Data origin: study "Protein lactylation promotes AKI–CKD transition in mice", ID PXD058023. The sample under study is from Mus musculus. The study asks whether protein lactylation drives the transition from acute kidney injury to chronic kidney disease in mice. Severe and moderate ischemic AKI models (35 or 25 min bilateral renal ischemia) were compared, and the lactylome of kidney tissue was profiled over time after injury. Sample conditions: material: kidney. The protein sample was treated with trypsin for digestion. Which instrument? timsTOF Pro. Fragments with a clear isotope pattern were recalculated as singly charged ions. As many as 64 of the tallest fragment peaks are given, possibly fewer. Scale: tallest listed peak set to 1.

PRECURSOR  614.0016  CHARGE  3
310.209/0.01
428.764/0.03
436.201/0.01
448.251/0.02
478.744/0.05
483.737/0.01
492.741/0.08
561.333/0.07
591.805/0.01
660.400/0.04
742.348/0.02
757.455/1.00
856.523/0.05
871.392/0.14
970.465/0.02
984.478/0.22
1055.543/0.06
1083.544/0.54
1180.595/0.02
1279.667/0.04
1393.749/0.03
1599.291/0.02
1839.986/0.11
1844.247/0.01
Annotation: int IVP (310.209) | y8(2+) (428.764) | b7(2+) (436.201) | y4 (448.251) | b8-H2O(2+) (483.737) | b8(2+) (492.741) | y5 (561.333) | y6 (660.400) | b6 (742.348) | y7 (757.455) | y8 (856.523) | b7 (871.392) | b8 (984.478) | a9 (1055.543) | b9 (1083.544) | b10 (1180.595) | b11 (1279.667) | precursor (1839.986)
Candidate: AGHFDK[hydroxyisobutyryl]EIVPVLVSSR (40%) / another sequence or form (60%)